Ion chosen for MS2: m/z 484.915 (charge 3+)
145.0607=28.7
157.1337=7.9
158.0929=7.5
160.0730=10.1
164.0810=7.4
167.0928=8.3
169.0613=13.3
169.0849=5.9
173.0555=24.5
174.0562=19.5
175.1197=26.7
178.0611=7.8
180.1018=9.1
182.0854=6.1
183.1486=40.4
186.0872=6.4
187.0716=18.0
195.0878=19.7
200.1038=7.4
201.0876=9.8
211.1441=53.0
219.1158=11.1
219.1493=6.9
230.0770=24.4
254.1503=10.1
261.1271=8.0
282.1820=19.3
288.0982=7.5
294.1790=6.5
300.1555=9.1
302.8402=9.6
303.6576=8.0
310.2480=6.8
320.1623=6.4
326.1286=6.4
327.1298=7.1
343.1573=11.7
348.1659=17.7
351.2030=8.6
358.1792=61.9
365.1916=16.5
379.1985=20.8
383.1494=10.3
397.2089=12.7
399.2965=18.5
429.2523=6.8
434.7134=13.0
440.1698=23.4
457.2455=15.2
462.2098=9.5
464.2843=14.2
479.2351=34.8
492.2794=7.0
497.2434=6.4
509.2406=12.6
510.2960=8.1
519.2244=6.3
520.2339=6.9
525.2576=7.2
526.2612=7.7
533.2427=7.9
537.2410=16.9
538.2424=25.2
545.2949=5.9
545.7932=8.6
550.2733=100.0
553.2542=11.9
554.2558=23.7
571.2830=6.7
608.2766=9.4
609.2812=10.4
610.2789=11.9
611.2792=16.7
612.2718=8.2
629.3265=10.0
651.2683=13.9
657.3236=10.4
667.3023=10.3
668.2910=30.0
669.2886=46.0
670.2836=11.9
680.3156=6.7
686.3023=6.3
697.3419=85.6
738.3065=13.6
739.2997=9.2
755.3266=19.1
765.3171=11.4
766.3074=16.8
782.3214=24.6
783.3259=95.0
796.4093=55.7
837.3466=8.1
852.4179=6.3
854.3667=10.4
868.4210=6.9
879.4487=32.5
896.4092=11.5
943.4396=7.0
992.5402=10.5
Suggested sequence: EGLPLM[Oxidation]VFANW[Trp->Kynurenin]R, 0.90
Elemental formula: C66H101N17O18S
Share of listed intensity explained: 35%
Bonds covered: 10 of 11
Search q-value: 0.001
Taxon: Homo sapiens
Observed mass: 1451.723 Da
Order taken from the database: E1-G2
Annotated peaks: y1-NH3 = 158.0929, b2-H2O = 169.0613, y1 = 175.1197, b2 = 187.0716, b3 = 300.1555, y2-NH3 = 348.1659, internal PLM[Oxidation] = 358.1792, y2 = 365.1916, b4-H2O = 379.1985, b4 = 397.2089, internal PLM[Oxidation]V = 457.2455, y3-NH3 = 462.2098, y3 = 479.2351, b5-H2O = 492.2794, b5 = 510.2960, y4-NH3 = 533.2427, y4 = 550.2733, b6 = 657.3236, y5-NH3 = 680.3156, y5 = 697.3419, y6 = 796.4093, y7-CH4SO = 879.4487, y7 = 943.4396

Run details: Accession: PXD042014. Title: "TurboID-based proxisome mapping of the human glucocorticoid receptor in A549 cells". This one is from Homo sapiens. Conditions of this sample: strain: A549; material: cells; extract: streptavidin pull-down of biotinylated proteins. Peptides were generated by digestion with trypsin. Fragmentation: HCD; instrument: Q Exactive HF.